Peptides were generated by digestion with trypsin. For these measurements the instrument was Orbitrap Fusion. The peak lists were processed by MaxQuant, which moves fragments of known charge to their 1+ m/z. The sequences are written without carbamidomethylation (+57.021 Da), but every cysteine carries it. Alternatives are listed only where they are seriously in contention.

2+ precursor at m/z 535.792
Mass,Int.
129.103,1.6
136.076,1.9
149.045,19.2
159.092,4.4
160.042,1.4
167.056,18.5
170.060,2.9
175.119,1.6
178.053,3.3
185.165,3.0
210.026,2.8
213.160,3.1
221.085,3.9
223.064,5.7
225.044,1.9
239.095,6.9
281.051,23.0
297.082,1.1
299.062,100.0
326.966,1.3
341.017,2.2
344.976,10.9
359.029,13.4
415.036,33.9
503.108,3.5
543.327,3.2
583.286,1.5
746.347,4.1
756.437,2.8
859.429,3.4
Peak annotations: 159.092 is imm W | 175.119 is y1 | 543.327 is y5 | 756.437 is y7
Ranking:
1. WQNVPSALR: 90%
Modified residues: none; Calculated monoisotopic mass: 1069.5669 Da; Observed mass: 1069.569 Da; Stretches of unproven order: W1-Q2, N3-V4, P5-L8